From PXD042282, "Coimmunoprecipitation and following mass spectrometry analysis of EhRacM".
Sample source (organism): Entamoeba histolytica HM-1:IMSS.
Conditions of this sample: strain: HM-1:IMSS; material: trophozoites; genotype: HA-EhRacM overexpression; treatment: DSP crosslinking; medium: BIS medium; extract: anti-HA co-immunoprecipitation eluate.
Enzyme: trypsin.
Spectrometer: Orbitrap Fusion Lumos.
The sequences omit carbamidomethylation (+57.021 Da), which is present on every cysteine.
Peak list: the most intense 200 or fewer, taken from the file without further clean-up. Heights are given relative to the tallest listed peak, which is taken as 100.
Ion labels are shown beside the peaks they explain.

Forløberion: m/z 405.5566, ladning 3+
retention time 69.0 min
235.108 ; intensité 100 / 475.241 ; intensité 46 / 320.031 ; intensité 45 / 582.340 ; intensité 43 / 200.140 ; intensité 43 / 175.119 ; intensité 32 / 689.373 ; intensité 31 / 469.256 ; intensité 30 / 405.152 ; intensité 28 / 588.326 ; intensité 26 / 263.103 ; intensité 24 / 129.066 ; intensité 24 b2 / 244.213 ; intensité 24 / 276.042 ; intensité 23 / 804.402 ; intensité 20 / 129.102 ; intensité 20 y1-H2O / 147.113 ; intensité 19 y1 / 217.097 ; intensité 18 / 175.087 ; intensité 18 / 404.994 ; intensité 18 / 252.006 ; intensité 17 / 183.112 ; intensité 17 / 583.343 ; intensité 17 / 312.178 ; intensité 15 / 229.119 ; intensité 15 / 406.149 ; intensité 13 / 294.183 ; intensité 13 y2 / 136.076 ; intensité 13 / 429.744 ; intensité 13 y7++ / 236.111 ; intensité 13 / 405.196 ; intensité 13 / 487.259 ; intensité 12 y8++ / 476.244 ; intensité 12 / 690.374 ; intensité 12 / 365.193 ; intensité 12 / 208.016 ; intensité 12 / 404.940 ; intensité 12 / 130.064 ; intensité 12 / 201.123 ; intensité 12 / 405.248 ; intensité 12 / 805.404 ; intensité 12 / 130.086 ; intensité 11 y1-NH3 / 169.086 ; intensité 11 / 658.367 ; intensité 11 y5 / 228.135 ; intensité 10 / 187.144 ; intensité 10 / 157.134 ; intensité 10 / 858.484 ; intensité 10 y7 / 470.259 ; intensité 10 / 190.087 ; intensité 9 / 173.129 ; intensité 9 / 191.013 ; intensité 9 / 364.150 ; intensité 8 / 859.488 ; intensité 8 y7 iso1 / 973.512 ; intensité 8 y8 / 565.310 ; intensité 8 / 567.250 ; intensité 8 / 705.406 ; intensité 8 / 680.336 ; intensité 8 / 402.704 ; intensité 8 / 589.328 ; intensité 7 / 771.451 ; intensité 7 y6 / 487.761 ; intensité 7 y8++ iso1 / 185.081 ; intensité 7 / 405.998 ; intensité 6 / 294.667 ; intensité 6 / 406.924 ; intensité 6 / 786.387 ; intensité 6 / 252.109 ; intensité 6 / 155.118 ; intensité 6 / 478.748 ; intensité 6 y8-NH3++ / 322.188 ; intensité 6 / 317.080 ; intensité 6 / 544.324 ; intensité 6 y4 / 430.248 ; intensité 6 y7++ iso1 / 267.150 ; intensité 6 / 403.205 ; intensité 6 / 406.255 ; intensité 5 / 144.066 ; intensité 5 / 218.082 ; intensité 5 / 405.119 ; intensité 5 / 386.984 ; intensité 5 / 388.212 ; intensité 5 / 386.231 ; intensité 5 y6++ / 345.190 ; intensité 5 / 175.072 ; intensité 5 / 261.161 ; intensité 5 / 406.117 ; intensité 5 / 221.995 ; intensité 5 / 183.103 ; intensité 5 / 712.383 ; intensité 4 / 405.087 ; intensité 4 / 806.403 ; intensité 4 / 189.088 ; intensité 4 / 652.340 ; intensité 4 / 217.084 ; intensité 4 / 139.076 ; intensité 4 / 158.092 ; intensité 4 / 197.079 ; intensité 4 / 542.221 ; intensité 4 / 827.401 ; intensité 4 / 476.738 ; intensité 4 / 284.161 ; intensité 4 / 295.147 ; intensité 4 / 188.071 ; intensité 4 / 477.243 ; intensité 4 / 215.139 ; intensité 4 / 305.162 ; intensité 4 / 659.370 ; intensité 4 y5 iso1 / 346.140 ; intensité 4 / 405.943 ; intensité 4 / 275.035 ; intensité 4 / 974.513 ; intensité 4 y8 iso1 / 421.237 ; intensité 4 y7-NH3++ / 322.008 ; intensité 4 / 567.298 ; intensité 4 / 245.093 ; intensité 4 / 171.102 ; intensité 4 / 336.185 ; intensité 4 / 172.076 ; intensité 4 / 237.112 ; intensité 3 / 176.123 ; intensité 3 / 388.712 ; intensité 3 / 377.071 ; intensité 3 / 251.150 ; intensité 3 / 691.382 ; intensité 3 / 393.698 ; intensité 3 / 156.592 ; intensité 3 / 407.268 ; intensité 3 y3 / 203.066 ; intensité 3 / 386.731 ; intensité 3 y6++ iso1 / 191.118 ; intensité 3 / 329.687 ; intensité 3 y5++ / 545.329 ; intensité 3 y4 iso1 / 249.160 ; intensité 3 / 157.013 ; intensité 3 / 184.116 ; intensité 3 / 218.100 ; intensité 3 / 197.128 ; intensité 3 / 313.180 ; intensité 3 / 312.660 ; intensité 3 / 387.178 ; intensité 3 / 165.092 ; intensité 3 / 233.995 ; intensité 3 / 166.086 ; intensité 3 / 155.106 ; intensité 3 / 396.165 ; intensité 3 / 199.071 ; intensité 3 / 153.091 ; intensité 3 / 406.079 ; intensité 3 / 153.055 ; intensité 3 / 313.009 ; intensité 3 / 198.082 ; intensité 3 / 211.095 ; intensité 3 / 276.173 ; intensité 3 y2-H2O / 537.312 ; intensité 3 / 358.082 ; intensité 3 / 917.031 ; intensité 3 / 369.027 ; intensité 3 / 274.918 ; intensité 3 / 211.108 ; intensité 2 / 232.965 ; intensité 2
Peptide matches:
  GALDSLNHLFK [90%]
Precursor error: +2.0 ppm; Intensity explained: 14%; From protein: HEAT repeat-containing protein 1 (EHI_198890, C4LWT5); Measured neutral mass: 1213.648 Da; Residues the ladder does not order: G1-A2
Probably mixed in: DFFDTLYHR/3 at m/z 405.19, with 175.119 -> y1; 263.103 -> b2; 312.178 -> y2; 475.241 -> y3; 588.326 -> y4; 689.373 -> y5; 804.402 -> y6